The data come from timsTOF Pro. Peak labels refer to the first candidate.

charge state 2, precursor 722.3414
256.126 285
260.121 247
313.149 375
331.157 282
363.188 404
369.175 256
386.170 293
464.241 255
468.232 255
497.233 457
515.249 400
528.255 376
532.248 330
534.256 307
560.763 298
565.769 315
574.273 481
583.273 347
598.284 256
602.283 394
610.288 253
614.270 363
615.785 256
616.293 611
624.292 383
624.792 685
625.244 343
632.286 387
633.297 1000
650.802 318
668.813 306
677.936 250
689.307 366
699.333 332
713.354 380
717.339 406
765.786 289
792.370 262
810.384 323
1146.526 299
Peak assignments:
| m/z | ion |
|---|---|
| 260.121 | b3 |
| 313.149 | b4-18 |
| 331.157 | b4 |
| 363.188 | y4 |
| 464.241 | y5 |
| 515.249 | b6-18 |
| 616.293 | b7-18 |
| 717.339 | b8-18 |
| 792.370 | b9 |
| 810.384 | y9 |
Putative IDs:
#1 TSAATTTTGSTTTTAA: 90%
Modified residues: none; Formula: C56H98N16O28; Calculated mass: 1442.6736 Da; Precursor error: -3.7 ppm; Cleavages seen: 6 of 15; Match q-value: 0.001; Source protein: P24 oleosin-like (LOC101492171, A0A1S2XSP2); Location: 187-202; Order not fixed by the main ion series: T1-A3, T8-G9, S10-T11, T13-A16